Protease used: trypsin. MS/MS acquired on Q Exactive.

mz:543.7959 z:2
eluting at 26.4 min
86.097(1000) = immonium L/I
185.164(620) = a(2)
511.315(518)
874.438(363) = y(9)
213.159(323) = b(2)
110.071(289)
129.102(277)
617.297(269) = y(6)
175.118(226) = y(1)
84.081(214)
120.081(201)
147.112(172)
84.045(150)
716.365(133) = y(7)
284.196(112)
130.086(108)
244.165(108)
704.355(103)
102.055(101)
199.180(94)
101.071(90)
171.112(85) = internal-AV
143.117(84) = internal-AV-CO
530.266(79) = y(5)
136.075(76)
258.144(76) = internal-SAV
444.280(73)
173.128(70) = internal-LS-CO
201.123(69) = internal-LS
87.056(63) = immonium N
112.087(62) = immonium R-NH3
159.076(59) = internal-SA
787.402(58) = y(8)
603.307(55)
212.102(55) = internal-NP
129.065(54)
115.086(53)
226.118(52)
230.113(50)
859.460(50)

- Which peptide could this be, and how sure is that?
  VLSAVSGNPSR, 90%

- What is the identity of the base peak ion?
  m/z 86.097 is immonium L/I: the immonium ion of leucine or isoleucine.

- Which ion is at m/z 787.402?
  The peak at m/z 787.402 is assigned to y(8), which represents the last 8 residues (AVSGNPSR), charge 1+.